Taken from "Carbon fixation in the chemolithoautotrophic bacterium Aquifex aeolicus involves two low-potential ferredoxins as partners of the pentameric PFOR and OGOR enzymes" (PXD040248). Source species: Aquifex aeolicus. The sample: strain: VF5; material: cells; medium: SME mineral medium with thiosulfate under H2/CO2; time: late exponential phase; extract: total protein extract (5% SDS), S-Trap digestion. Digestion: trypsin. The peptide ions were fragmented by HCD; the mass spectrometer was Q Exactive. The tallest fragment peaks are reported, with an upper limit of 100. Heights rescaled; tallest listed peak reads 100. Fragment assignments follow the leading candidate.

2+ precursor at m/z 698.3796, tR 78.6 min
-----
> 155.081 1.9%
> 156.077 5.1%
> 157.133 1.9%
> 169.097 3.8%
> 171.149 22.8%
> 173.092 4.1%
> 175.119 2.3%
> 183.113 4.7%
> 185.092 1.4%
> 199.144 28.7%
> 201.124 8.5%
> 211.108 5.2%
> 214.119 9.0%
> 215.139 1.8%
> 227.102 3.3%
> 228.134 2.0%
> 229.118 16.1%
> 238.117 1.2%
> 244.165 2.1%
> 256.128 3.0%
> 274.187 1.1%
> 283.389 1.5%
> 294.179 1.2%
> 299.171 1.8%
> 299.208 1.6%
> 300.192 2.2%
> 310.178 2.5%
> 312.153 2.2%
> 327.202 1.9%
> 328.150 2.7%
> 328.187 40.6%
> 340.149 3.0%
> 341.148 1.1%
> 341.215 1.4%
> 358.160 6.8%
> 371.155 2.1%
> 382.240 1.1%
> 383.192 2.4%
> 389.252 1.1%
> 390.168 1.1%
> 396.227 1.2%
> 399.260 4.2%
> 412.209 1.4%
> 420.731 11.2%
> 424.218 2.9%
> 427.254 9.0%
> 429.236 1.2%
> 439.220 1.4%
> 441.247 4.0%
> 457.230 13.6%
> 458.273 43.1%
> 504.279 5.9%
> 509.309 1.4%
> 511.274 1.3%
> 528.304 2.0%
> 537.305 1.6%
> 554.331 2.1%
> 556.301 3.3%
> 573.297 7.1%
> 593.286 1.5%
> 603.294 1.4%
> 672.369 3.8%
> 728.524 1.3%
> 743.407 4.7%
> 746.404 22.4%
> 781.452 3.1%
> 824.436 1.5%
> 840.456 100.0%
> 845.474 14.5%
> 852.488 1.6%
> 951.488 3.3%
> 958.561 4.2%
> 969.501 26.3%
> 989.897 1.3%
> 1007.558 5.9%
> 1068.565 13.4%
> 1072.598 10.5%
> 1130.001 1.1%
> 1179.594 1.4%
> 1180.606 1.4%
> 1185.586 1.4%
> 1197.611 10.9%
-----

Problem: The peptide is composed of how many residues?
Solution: Its length is 13 residues.

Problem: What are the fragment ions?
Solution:
- y1+ +R, 175.119
- y4+ +PVS, 458.273
- y5+ +D, 573.297
- y6+ +V, 672.369
- y7+ +A, 743.407
- y8+ +P, 840.456
- y8++, 420.731
- y9+ +E, 969.501
- y10+ +V, 1068.565
- y11+ +E, 1197.611
- b2+ +VV, 199.144
- b3+ +E, 328.187
- b4+ +V, 427.254
- b5+ +E, 556.301
- y4-NH3+, 441.247
- y9-H2O+, 951.488
- y11-H2O+, 1179.594
- b3-H2O+, 310.178
- a2+, 171.149
- a3+, 300.192
- a4+, 399.260
- a5+, 528.304
- int(PA), 169.097
- int(VE-CO), 201.124
- int(VE-H2O), 211.108
- int(EP), 227.102
- int(VE), 229.118
- int(VDP), 312.153
- int(EVE-H2O), 340.149
- int(EVE), 358.160
- int(PAVD), 383.192
- int(VEVE), 457.230
- y11-H2O+ iso1, 1180.606

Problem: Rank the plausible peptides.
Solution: VVEVEPAVDPVSR
Confidence: 99%

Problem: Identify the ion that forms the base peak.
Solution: The peak at m/z 840.456 comes from y8+, that is, the last 8 residues (PAVDPVSR), charge 1+.